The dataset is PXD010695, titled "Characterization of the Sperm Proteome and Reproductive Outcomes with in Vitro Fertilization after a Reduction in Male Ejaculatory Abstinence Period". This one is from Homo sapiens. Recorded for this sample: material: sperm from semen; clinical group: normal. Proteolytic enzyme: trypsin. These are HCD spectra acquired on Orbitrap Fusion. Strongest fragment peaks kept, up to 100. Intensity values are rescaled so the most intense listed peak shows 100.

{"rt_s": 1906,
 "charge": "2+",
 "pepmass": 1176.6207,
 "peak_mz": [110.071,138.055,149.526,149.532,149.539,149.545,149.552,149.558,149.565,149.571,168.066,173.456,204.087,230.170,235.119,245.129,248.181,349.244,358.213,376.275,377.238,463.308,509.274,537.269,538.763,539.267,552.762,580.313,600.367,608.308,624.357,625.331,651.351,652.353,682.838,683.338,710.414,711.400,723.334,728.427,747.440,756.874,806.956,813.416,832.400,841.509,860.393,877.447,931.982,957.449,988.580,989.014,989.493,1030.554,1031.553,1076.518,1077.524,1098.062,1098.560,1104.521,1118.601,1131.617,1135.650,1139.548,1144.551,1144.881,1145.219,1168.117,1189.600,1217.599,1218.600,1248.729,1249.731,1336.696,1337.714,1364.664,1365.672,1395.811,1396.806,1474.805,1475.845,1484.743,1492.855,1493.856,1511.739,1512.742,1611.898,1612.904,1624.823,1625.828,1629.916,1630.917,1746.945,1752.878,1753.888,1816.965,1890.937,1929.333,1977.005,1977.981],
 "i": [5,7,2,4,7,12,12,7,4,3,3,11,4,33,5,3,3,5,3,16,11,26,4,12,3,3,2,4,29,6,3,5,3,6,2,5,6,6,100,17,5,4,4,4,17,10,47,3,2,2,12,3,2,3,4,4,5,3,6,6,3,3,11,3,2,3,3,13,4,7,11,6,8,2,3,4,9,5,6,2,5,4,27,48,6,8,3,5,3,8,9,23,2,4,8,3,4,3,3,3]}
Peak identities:
376.275	y1 +K(tmt)
463.308	y2 +S
600.367	y3 +H
728.427	y4 +Q
841.509	y5 +I
988.580	y6 +F
1135.650	y7 +F
1248.729	y8 +L
1395.811	y9 +F
1492.855	y10 +P
1629.916	y11 +H
377.238	b1 +(tmt)-F
537.269	b2 +C(cam)
608.308	b3 +A
723.334	b4 +D
860.393	b5 +H
957.449	b6 +P
1104.521	b7 +F
552.762	b7^2
1217.599	b8 +L
1364.664	b9 +F
682.838	b9^2
1511.739	b10 +F
1624.823	b11 +I
1752.878	b12 +Q
710.414	y4-18
711.400	y4-17
1611.898	y11-18
1612.904	y11-17
806.956	y11-17^2
349.244	a1
509.274	a2
580.313	a3
832.400	a5
1076.518	a7
1189.600	a8
1168.117	precursor-17^2
235.119	int. HP
245.129	int. PF
358.213	int. PFL
652.353	int. PFLFF
110.071	imm. H
230.170	cleaved tag
1077.524	a7 iso1
1218.600	b8 iso1
1249.731	y8 iso1
1396.806	y9 iso1
1493.856	y10 iso1
1512.742	b10 iso1
1753.888	b12 iso1
Matches:
  (tmt)-FC(cam)ADHPFLFFIQHSK(tmt) (almost certain, 99%)
Precursor error: -0.9 ppm
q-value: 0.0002
From protein: Serpin B6 (SERPINB6, P35237)
Protein positions: 349-363
Neutral mass: 2351.227 Da